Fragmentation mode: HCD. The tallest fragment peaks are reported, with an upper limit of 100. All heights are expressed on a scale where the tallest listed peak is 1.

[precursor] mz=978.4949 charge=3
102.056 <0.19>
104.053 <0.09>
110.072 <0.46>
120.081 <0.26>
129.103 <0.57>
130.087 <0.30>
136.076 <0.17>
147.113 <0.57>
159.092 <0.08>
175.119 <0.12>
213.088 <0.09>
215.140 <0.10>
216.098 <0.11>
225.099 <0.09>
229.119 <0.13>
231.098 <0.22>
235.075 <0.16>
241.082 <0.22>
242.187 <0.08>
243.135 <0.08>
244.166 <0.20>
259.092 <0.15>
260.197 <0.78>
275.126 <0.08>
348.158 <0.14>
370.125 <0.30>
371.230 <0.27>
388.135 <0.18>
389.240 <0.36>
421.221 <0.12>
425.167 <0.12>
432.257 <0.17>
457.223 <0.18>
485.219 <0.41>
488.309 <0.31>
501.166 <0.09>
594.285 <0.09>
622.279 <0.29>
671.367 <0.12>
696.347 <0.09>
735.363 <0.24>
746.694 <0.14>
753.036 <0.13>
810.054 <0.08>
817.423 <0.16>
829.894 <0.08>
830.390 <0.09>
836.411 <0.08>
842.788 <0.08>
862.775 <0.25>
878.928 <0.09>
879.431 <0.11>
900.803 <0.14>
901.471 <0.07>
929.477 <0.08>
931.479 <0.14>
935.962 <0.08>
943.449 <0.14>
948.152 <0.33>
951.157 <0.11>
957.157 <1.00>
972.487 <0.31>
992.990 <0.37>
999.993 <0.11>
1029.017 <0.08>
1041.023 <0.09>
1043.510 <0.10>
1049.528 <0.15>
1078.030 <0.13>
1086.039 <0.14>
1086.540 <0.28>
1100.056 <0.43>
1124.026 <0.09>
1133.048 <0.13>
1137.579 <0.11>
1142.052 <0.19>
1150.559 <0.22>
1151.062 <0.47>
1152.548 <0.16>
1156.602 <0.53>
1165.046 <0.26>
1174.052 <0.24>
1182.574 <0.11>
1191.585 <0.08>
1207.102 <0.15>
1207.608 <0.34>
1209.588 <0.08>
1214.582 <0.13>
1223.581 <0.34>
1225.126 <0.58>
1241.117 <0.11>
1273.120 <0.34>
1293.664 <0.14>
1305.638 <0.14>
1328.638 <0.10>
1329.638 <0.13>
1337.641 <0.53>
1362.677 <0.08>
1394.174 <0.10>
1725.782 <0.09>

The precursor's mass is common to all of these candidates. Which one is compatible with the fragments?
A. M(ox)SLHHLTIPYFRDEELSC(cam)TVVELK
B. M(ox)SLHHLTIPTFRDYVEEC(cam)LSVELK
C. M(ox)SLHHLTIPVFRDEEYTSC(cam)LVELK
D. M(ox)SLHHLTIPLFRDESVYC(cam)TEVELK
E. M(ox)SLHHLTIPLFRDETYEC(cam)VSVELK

M(ox)SLHHLTIPYFRDEELSC(cam)TVVELK, choice A. Matched b and y ions stand at 25 for A, 21 for B, 21 for C, 20 for D and 20 for E.

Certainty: 0.99
Fragment ions: 102.056 -> E immonium, 104.053 -> M immonium, 110.072 -> H immonium, 120.081 -> F immonium, 129.103 -> y1-H2O, 130.087 -> y1-NH3, 136.076 -> Y immonium, 147.113 -> y1, 215.140 -> int. LT, 229.119 -> int. VE, 231.098 -> int. EE-CO, 235.075 -> b2, 241.082 -> int. EE-H2O, 242.187 -> y2-H2O, 243.135 -> int. EL, 259.092 -> int. EE, 260.197 -> y2, 275.126 -> int. HH, 348.158 -> b3, 371.230 -> y3-H2O, 389.240 -> y3, 421.221 -> b4-CH4SO, 457.223 -> a4, 485.219 -> b4, 488.309 -> y4, 594.285 -> a5, 622.279 -> b5, 671.367 -> b6-CH4SO, 735.363 -> b6, 836.411 -> b7, 862.775 -> y21+++, 878.928 -> b14++, 879.431 -> b14++ 13C, 929.477 -> y23+++, 931.479 -> b8-H2O, 943.449 -> b15++, 957.157 -> p-CH4SO+++, 972.487 -> p-H2O+++, 992.990 -> y16++, 999.993 -> b16++, 1041.023 -> y17-NH3++, 1043.510 -> b17++, 1049.528 -> y17++, 1100.056 -> y18++, 1156.602 -> y19++, 1165.046 -> b19-H2O++, 1174.052 -> b19++, 1214.582 -> b20-H2O++, 1223.581 -> b20++, 1225.126 -> y20++, 1273.120 -> b21++, 1293.664 -> y21++, 1328.638 -> b22-H2O++, 1337.641 -> b22++, 1394.174 -> b23++